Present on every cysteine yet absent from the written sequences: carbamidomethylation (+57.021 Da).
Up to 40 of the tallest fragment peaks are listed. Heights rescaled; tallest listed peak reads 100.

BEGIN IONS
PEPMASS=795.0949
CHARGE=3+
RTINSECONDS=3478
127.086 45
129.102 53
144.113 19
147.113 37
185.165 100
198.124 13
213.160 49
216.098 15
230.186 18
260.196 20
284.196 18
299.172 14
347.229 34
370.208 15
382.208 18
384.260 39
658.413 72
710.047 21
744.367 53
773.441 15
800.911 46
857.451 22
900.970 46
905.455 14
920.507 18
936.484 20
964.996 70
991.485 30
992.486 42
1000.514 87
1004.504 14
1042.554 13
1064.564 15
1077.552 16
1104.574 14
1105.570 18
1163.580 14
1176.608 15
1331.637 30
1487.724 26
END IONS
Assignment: (carb)-LVKAGASIIGVNCHFDPTISLK (85%); else LVK(carb)AGASIIGVNCHFDPTISLK (15%)
Positional isomers that this scan does not fully resolve.
Molecular formula: C106H175N29O31S; Calculated mass: 2382.2730 Da; Mass error: -4.2 ppm; Explained intensity: 61%; Protein's organism: Homo sapiens; Precursor neutral mass: 2382.263 Da; Order not fixed by the main ion series: L1-V2, G10-V11, N12-H14, P17-I19
Explained peaks (best match): a_1 = 129.102; y_1 = 147.113; int. GAS = 216.098; y_2 = 260.196; int. IIG = 284.196; y_3 = 347.229; b_3 = 384.260; y_6 = 658.413; y_20^3+ = 710.047; y_13^2+ = 744.367; y_7 = 773.441; y_14^2+ = 800.911; y_15^2+ = 857.451; y_16^2+ = 900.970; y_8 = 920.507; y_17^2+ = 936.484; y_18^2+ = 964.996; y_19^2+ = 1000.514; y_20^2+ = 1064.564; y_11 = 1331.637; y_13 = 1487.724

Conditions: Sample source (organism): Homo sapiens. Conditions of this sample: clinical group: histologically normal; time: adult; material: kidney; extract: SDS-PAGE gel protein fractionation; method: gel fractionation, LTQ Orbitrap Velos; fraction: 16. For digestion, trypsin was used. MS2 fragmentation method: HCD.